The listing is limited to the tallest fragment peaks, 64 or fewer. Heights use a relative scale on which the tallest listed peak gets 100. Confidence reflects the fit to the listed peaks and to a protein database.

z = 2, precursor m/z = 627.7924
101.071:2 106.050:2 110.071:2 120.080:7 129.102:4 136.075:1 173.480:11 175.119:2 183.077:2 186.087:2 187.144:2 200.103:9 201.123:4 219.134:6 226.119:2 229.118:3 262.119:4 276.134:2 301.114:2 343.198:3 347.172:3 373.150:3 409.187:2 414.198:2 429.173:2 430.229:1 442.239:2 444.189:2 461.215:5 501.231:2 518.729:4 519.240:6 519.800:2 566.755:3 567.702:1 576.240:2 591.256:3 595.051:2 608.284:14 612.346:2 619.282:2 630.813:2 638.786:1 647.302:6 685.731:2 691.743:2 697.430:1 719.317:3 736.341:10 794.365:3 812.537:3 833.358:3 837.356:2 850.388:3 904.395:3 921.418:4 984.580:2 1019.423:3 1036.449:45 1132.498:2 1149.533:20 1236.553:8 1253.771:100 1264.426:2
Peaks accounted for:
| m/z | ion |
|---|---|
| 106.05 | y1 +S |
| 219.13 | y2 +L |
| 519.24 | y5 +NAD |
| 647.30 | y6 +Q |
| 794.37 | y7 +F |
| 200.10 | b2 +AQ |
| 347.17 | b3 +F |
| 461.22 | b4 +N |
| 608.28 | b5 +F |
| 736.34 | b6 +Q |
| 850.39 | b7 +N |
| 921.42 | b8 +A |
| 1036.45 | b9 +D |
| 1149.53 | b10 +L |
| 201.12 | y2-H2O |
| 501.23 | y5-H2O |
| 183.08 | b2-NH3 |
| 444.19 | b4-NH3 |
| 591.26 | b5-NH3 |
| 719.32 | b6-NH3 |
| 833.36 | b7-NH3 |
| 904.40 | b8-NH3 |
| 1019.42 | b9-NH3 |
| 1132.50 | b10-NH3 |
| 619.28 | p-NH3++ |
| 186.09 | internal NA |
| 229.12 | internal DL |
| 262.12 | internal FN |
| 276.13 | internal QF |
| 301.11 | internal NAD |
| 409.19 | internal FNF |
| 414.20 | internal NADL |
| 429.17 | internal QNAD |
| 101.07 | imm(Q) |
| 120.08 | imm(F) |
Peptide call: AQFNFQNADLS [99%]
Mods: none
Explained intensity: 53%
Backbone bonds with an ion: 9 of 10
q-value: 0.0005
Organism: Homo sapiens
Observed mass: 1253.570 Da

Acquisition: The biological material was derived from Homo sapiens. Experimental condition: run type: fraction series; strain: SK-N-MC expressing HLA-A*02:01; material: cells; health: Ewing sarcoma; treatment: untreated; extract: HLA class I peptides (bb7.2 immunoprecipitation); fraction: 9. The workflow contained no protease digestion step. The spectra were recorded on Orbitrap Fusion.